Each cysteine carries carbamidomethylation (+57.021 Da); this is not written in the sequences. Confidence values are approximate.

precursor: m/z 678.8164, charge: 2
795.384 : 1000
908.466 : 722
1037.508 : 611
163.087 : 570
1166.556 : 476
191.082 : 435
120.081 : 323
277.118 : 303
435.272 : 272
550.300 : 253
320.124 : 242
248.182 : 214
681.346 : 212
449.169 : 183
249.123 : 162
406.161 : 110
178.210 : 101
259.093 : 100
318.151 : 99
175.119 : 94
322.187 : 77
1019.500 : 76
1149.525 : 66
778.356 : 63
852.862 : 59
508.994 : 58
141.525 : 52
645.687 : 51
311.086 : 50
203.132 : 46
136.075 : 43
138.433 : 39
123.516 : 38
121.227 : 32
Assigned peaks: 175.119 [y(1) +R]; 322.187 [y(2) +F]; 435.272 [y(3) +L]; 550.300 [y(4) +D]; 681.346 [y(5) +M]; 795.384 [y(6) +N]; 908.466 [y(7) +L]; 1037.508 [y(8) +E]; 1166.556 [y(9) +E]; 191.082 [b(1) +[+43.0058]-F]; 320.124 [b(2) +E]; 449.169 [b(3) +E]; 778.356 [y(6)-NH3]; 1019.500 [y(8)-H2O]; 1149.525 [y(9)-NH3]; 163.087 [a(1)]; 259.093 [internal EE]; 120.081 [imm. F]
Leading candidate: [+43.0058]-FEELNMDLFR, very likely
Formula: C60H89N15O19S
Precursor neutral mass: 1355.618 Da

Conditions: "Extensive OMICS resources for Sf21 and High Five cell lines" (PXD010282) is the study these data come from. The study's record names Spodoptera frugiperda and Trichoplusia ni. Sample details: strain: High Five; material: cells; extract: tryptic peptides, high pH reversed-phase prefractionated; method: MaxQuant Andromeda peak list, HCD FTMS. Enzyme: trypsin. The software merged each recognised isotope cluster into one peak at charge 1.